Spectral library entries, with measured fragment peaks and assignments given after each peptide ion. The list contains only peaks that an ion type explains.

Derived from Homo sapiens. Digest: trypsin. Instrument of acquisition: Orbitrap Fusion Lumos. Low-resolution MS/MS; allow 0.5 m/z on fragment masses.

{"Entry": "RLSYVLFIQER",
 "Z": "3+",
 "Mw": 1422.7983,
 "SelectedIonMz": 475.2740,
 "mz": [129.03, 135.98, 174.94, 270.01, 287.00, 357.00, 367.03, 432.17, 520.16, 545.15, 619.21, 692.21, 732.31],
 "intensity": [9999, 6312, 9720, 5619, 3338, 7041, 8468, 5097, 6324, 5996, 5473, 8681, 5968],
 "label": ["a1", "Imm-Y", "y1", "b2", "y2-NH3", "b3", "b6++", "y3", "b4", "y4", "b5", "y5", "b6"]}
P(correct): 99%

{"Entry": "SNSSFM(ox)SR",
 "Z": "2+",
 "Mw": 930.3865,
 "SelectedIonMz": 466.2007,
 "mz": [157.00, 175.01, 185.04, 202.09, 262.03, 409.10, 556.09, 557.02, 643.17, 730.28, 731.25],
 "intensity": [4467, 5907, 9999, 5609, 2745, 2097, 2631, 1221, 1535, 4036, 1349],
 "label": ["y1-H2O", "y1", "b2-NH3", "b2", "y2", "y3", "y4", "y4 M+1", "y5", "y6", "y6 M+1"]}
P(correct): 99%

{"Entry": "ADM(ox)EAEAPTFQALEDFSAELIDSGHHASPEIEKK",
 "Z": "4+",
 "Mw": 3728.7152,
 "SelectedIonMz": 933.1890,
 "mz": [147.04, 158.96, 275.11, 334.03, 386.09, 404.15, 463.02, 517.21, 534.13, 663.15, 664.13, 734.21, 743.30, 830.27, 901.28, 974.56, 1038.39, 1048.16, 1105.52, 1170.49, 1226.77, 1262.54],
 "intensity": [3000, 3496, 6952, 7826, 2878, 4631, 4748, 5629, 5541, 9999, 3095, 9208, 8388, 7861, 5829, 7997, 5776, 4711, 4409, 6620, 3283, 5131],
 "label": ["y1", "a2", "y2", "b3", "y3-H2O", "y3", "b4", "y4", "b5", "b6", "b6 M+1", "b7", "y6", "y7", "y8", "y18++", "y9", "y19++", "y20++", "y21++", "y22++", "y23++"]}
P(correct): 99%